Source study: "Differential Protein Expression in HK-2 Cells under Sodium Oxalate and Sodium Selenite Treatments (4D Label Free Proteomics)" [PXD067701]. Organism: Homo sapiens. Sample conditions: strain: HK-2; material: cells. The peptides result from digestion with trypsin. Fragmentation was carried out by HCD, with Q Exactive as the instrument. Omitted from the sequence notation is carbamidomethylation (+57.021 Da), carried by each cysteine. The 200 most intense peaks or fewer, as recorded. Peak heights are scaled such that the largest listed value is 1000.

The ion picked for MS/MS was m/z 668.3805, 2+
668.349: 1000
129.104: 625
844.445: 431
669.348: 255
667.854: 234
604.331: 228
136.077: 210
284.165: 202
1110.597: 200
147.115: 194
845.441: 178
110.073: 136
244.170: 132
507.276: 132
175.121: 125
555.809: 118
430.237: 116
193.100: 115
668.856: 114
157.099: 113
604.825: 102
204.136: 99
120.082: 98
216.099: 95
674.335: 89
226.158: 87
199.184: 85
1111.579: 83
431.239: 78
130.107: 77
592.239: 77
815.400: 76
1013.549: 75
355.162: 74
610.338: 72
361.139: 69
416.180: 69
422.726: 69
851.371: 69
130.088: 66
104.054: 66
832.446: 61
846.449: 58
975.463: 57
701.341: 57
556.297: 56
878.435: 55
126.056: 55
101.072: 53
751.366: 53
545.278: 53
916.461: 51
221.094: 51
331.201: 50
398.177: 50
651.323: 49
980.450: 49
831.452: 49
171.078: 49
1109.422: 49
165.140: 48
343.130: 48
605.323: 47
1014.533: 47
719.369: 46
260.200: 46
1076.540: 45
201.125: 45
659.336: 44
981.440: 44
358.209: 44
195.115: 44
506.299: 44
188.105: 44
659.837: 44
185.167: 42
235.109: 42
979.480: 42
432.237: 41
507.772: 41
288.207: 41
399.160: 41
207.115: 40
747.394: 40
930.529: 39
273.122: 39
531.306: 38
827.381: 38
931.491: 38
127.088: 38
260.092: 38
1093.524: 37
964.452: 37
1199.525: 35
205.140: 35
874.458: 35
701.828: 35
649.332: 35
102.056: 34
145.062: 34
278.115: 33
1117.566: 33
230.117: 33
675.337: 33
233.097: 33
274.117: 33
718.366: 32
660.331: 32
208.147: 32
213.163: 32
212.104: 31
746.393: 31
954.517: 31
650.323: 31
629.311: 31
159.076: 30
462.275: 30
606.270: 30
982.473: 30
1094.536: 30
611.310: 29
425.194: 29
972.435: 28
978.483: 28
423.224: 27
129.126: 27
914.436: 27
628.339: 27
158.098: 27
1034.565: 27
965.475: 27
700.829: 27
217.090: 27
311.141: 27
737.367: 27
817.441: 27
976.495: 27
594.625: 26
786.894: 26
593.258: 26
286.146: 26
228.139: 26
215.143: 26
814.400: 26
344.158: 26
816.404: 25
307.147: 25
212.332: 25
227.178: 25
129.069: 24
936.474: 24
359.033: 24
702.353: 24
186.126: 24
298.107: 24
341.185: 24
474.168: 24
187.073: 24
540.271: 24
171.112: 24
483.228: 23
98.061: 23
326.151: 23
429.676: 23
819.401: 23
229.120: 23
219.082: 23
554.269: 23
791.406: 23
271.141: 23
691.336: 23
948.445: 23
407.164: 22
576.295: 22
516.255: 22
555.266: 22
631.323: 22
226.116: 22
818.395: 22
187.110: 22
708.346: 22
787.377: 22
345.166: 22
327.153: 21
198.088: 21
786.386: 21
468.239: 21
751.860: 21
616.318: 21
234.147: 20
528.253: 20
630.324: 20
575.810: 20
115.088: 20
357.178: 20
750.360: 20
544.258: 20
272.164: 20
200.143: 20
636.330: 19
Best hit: KPPPPELDMAIK
Probability: 0.99
Not ruled out: none found
Modifications: none | Calculated monoisotopic mass: 1334.7268 Da | Precursor mass error: +14.7 ppm | Intensity explained: 17% | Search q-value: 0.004 | Protein: UPF0690 protein C1orf52 (C1orf52, Q8N6N3) | Residues: 116-127 | Species: Homo sapiens | Precursor neutral mass: 1334.746 Da | Residues whose order the peaks leave open: P4-D8, M9-A10
Ion assignments: 147.115 (y1), 260.200 (y2), 462.275 (y4), 1013.549 (y9), 507.276 (y9++), 1110.597 (y10), 555.809 (y10++), 604.331 (y11++), 226.158 (b2), 129.104 (y1-H2O), 130.088 (y1-NH3), 208.147 (b2-H2O), 102.056 (immonium E), 104.054 (immonium M), 130.107 (y1-H2O isotope)